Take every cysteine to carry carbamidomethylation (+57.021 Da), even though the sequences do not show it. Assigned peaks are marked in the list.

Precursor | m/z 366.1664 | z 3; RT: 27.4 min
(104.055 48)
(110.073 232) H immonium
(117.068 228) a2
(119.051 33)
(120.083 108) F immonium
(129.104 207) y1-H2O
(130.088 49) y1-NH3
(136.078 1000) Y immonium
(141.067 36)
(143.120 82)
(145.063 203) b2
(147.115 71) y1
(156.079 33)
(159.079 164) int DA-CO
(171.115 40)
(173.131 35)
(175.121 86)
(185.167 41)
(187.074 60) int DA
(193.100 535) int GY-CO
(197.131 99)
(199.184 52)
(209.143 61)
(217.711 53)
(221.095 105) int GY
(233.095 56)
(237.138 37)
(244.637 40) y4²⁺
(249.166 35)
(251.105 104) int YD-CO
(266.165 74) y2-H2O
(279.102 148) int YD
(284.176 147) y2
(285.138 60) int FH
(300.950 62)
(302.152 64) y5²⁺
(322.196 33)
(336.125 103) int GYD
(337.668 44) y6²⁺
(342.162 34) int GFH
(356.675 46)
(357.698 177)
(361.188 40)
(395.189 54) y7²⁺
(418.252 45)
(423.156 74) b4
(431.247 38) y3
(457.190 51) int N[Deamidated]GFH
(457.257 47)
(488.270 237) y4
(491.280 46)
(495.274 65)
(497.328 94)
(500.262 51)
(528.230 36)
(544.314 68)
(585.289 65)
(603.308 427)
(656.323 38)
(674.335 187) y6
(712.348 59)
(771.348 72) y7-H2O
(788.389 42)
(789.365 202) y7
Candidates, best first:
1) SGYDAN[Deamidated]GFHK (99%)
Mods: deamidation on N6 | Theoretical neutral mass: 1095.4621 Da | Error: +13.9 ppm | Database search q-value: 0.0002 | Protein: Peptidoglycan DD-metalloendopeptidase family protein (RAK27_03145, A0AAW9JQR9) | Organism: Carnobacterium maltaromaticum

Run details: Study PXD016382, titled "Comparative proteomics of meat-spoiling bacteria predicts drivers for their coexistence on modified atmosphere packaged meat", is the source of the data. Recorded for this sample: material: bacterial cells; medium: meat simulation medium; time: exponential growth phase. enzyme=trypsin. Fragmentation was carried out by HCD, with Q Exactive HF-X as the instrument.